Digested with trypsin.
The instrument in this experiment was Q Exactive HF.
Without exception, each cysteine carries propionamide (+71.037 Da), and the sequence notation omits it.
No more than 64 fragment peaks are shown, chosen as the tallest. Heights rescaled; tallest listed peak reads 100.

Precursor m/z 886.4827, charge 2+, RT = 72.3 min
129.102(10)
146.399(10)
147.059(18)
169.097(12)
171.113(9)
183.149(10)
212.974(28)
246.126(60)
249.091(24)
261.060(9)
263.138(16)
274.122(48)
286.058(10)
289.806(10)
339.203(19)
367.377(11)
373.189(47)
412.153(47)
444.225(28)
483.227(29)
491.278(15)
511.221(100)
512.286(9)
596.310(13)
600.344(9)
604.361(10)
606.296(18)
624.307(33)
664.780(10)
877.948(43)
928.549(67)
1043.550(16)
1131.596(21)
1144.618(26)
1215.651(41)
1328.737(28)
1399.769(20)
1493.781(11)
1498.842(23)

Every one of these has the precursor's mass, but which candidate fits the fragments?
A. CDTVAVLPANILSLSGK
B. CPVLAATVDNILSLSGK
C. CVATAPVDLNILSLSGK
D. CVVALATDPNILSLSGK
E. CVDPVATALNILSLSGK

D - CVVALATDPNILSLSGK. Matched fragment ions of the b and y series: 2 for A, 2 for B, 4 for C, 11 for D and 4 for E.

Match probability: 0.99
Peak labels:
928.549  y9
246.126  a2
274.122  b2
373.189  b3
1215.651  y12
444.225  b4
1328.737  y13
1144.618  y11
1498.842  y15
1399.769  y14
147.059  a1
491.278  y5
604.361  y6
129.102  y1-H2O
171.113  int. VA